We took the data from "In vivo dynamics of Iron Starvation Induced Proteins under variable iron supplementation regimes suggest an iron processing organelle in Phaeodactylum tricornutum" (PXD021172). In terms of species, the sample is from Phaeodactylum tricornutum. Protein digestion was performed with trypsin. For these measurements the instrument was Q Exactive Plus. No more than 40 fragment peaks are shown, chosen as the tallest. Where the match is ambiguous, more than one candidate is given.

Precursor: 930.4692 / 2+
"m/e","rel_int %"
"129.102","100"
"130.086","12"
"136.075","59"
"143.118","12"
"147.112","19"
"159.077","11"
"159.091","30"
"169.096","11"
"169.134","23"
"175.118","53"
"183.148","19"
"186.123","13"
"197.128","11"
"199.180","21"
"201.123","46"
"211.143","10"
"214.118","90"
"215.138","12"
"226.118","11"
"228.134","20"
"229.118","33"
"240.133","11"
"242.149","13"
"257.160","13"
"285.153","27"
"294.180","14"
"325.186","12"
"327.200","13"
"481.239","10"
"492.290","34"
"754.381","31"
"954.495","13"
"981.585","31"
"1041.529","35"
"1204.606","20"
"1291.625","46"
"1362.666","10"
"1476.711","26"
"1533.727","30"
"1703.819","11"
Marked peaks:
a1	129.102
Imm-Y	136.075
int. AS	159.077
y1	175.118
a2	186.123
int. TV	201.123
b2	214.118
int. GLG	228.134
y2-NH3	257.160
int. GLGG	285.153
b3	327.200
y4	492.290
y6	754.381
y8	954.495
y9	1041.529
y10	1204.606
y11	1291.625
y12	1362.666
y14	1476.711
y15	1533.727
y17	1703.819
Best candidate: (+57.02)-VGLGGGASYSTVFDAFVR (80%)